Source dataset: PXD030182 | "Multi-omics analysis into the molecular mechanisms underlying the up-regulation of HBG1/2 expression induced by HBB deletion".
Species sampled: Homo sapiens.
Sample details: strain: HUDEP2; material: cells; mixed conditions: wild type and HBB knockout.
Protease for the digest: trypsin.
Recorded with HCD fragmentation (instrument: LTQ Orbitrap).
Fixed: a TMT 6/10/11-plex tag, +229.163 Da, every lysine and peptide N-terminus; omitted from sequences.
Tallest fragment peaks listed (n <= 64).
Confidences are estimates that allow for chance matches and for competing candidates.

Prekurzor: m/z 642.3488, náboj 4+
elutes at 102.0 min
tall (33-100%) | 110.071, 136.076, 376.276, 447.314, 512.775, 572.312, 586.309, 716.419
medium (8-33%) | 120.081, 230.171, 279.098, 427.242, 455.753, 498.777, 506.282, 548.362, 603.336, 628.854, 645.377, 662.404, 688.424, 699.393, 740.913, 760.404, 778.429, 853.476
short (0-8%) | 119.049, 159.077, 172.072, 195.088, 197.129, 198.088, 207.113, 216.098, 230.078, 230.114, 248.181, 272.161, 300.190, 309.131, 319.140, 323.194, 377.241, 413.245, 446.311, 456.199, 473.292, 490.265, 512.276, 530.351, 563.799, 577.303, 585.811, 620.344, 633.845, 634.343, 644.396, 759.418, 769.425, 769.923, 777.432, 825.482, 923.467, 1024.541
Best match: FEPIHGNFLLTGAYDNTAK (prob. 99%)
PTMs: only the fixed ones; Formula: C113[13C]8H182N26[15N]2O33; Monoisotopic mass: 2565.3633 Da; Share of listed intensity explained: 84%; Bonds covered: 15 of 18; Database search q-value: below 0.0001; Precursor neutral mass: 2565.366 Da
Annotation: 376.276 = y1, 447.314 = y2, 548.362 = y3, 662.404 = y4, 777.432 = y5, 377.241 = b1, 506.282 = b2, 603.336 = b3, 716.419 = b4, 853.476 = b5, 427.242 = b5++, 455.753 = b6++, 1024.541 = b7, 512.775 = b7++, 586.309 = b8++, 699.393 = b10++, 778.429 = b12++, 530.351 = y3-H2O, 644.396 = y4-H2O, 645.377 = y4-NH3, 323.194 = y4-NH3++, 759.418 = y5-H2O, 760.404 = y5-NH3, 923.467 = y6-NH3, 577.303 = b8-H2O++, 633.845 = b9-H2O++, 634.343 = b9-NH3++, 740.913 = b11-H2O++, 769.425 = b12-H2O++, 688.424 = a4, 825.482 = a5, 159.077 = internal-TG, 172.072 = internal-GN, 195.088 = internal-HG, 198.088 = internal-NT-H2O, 216.098 = internal-NT, 230.078 = internal-DN, 230.114 = internal-TGA, 272.161 = internal-LTG, 279.098 = internal-YD, 309.131 = internal-HGN, 319.140 = internal-GNF, 456.199 = internal-HGNF, 110.071 = imm(H), 120.081 = imm(F), 136.076 = imm(Y), 230.171 = intact tag, 769.923 = b12-H2O++ iso1